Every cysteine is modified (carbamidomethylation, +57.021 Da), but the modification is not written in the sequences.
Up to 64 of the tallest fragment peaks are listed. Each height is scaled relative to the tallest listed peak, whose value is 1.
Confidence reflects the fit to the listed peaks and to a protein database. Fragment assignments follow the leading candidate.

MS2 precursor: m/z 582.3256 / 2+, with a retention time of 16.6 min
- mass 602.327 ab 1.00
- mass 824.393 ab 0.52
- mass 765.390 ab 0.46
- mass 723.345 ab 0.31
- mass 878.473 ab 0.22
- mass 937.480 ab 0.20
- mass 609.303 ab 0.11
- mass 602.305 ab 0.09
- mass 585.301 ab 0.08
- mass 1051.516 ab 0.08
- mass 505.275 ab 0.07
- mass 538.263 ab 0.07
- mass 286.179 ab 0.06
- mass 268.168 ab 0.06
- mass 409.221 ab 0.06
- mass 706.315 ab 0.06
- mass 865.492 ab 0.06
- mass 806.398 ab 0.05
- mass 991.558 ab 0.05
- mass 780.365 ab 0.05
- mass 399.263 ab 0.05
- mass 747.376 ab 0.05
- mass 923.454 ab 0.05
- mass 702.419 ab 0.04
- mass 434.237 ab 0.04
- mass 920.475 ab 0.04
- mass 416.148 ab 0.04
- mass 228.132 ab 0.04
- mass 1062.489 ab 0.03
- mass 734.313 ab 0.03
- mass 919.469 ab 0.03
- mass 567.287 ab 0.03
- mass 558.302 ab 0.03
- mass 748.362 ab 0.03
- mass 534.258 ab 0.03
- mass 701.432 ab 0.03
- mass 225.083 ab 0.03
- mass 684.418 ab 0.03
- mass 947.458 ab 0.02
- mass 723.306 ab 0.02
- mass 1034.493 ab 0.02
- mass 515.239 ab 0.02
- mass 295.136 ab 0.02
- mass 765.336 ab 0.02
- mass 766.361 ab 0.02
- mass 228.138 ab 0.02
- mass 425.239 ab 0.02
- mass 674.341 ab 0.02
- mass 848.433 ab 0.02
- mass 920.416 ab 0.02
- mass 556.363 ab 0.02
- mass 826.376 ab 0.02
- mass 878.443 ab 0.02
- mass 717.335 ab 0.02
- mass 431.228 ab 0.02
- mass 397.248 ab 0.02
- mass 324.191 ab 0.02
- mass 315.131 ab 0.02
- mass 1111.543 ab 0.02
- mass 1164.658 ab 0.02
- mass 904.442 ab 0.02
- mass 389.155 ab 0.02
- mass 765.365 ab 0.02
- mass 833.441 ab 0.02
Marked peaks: 434.237 is y4; 505.275 is y5; 602.327 is y6; 765.390 is y7; 878.473 is y8; 991.558 is y9; 286.179 is b3; 399.263 is b4; 585.301 is y6-17; 747.376 is y7-18; 748.362 is y7-17; 431.228 is y8-17^2; 268.168 is b3-18
Candidates, best first:
* ATILYPATTGR (prob. 0.99)
Modifications: none
Calculated mass: 1162.6346 Da
Mass error: +1.7 ppm
Bonds covered: 6 of 10
Source protein: 1-cys peroxiredoxin, putative (PBANKA_1228000, A0A509AMF7)
Neutral mass: 1162.637 Da
Order taken from the database: A1-T2, T8-R11
Looks chimeric with: LNITNAEAYR/2 at m/z 582.81, with 409.221 is y3; 538.263 is y4; 609.303 is y5; 723.345 is y6; 824.393 is y7; 937.480 is y8; 1051.516 is y9

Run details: Proteins were cut into peptides with trypsin. The instrument used was timsTOF Pro.